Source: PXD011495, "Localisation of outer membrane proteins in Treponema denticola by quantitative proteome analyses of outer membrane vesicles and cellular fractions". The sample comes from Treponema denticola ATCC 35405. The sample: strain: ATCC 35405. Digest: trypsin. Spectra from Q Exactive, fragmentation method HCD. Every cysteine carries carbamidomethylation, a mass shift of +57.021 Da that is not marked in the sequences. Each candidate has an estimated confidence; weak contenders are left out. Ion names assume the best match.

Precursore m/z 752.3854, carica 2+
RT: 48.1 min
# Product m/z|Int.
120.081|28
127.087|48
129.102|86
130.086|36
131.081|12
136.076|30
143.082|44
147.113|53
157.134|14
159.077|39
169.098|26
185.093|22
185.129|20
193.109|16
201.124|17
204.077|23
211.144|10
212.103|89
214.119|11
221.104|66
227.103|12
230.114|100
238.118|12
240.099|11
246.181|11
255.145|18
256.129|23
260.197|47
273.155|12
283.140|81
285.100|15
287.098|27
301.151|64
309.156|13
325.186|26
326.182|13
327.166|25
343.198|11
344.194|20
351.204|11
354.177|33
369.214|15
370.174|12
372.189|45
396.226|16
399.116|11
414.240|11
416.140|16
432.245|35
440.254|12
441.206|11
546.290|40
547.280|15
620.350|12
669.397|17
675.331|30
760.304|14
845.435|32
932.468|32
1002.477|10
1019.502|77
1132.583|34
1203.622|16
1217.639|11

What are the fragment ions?
147.113 → y1
260.197 → y2
432.245 → y4
546.290 → y5
675.331 → y6
845.435 → y8
932.468 → y9
1019.502 → y10
1132.583 → y11
1203.622 → y12
143.082 → b2
230.114 → b3
301.151 → b4
372.189 → b5
129.102 → y1-H2O
130.086 → y1-NH3
1002.477 → y10-NH3
212.103 → b3-H2O
283.140 → b4-H2O
354.177 → b5-H2O
273.155 → a4
344.194 → a5
131.081 → AS-CO internal
157.134 → AL-CO internal
159.077 → AS internal
185.129 → AL internal
201.124 → LS internal
287.098 → NGD internal
343.198 → SAAL internal
416.140 → ENGD internal

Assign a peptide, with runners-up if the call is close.
- AASAALSSGIENGDIK (99%)

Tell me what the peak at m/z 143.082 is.
m/z 143.082 is labelled b2, which refers to the first 2 residues (AA), charge 1+.

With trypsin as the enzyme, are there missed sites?
None were missed.

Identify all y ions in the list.
y1, y2, y4, y5, y6, y8, y9, y10, y11 and y12.